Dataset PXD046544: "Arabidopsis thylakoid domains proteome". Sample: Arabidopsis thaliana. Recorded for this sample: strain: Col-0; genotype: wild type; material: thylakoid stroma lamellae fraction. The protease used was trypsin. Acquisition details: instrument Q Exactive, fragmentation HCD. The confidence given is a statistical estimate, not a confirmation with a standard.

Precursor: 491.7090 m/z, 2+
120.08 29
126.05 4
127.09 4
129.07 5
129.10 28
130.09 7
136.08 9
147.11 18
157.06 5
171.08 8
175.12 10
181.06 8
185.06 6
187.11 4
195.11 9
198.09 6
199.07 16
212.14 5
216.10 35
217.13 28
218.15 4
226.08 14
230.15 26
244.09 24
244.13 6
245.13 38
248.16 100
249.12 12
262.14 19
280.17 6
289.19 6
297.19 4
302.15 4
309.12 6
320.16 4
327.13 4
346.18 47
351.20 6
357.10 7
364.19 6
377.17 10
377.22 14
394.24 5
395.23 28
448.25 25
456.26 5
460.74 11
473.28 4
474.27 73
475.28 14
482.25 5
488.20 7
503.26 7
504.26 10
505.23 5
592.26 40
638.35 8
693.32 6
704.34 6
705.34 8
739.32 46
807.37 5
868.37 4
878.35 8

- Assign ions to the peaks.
  739.32 [y_6] | 592.26 [y_5] | 216.10 [a_2] | 120.08 [immonium F] | 129.10 [y_1-H2O] | 244.09 [b_2] | 262.14 [y_2] | 147.11 [y_1] | 226.08 [b_2-H2O] | 377.17 [y_3] | 130.09 [y_1-NH3] | 488.20 [y_4-NH3] | 244.13 [y_2-H2O] | 868.37 [y_7]

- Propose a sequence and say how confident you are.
  NEFSQDS(fo)K
Estimated confidence: probable
Other candidates: none